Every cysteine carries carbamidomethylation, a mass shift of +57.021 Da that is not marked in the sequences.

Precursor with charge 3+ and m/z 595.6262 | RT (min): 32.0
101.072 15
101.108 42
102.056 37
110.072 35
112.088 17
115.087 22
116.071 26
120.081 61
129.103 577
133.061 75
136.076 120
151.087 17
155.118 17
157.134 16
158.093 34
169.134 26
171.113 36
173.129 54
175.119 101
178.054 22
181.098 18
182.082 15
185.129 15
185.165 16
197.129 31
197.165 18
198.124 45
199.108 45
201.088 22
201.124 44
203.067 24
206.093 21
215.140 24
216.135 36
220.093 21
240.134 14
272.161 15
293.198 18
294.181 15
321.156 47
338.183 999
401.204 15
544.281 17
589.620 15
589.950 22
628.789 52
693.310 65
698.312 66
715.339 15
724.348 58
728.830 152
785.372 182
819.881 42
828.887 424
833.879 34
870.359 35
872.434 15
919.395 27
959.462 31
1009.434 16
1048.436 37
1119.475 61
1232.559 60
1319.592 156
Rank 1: KSLAEMVRGDTSGDYR
Estimated confidence: firm, 99%
Mass error: +2.5 ppm | Intensity explained: 64% | Backbone bonds with an ion: 9 of 15 | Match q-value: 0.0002 | Residues the ladder does not order: M6-R8, G9-D10, T11-D14
Fragment matches: 175.119 y1; 338.183 y2; 698.312 y6; 870.359 y8; 628.789 y11^2; 693.310 y12^2; 728.830 y13^2; 785.372 y14^2; 828.887 y15^2; 216.135 b2; 544.281 b10^2; 724.348 b14^2; 158.093 y1-17; 321.156 y2-17; 1009.434 y9-17; 819.881 y15-18^2; 198.124 b2-18; 199.108 b2-17; 715.339 b14-18^2; 101.108 a1; 589.620 p-18^3; 589.950 p-17^3; 157.134 int. LA-28; 173.129 int. SL-28; 185.129 int. LA; 201.088 int. AE; 201.124 int. SL; 272.161 int. SLA; 401.204 int. SLAE; 102.056 immonium E; 112.088 immonium R-17; 136.076 immonium Y

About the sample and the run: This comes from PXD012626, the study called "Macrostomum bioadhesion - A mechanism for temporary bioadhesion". Sampled organism(s): Macrostomum lignano. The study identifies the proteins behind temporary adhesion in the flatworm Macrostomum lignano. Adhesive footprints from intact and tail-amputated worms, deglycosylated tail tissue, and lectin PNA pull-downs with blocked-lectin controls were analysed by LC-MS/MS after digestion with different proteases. Proteolytic enzyme: Lys-N. The measurements used Q Exactive as the mass spectrometer and HCD for fragmentation.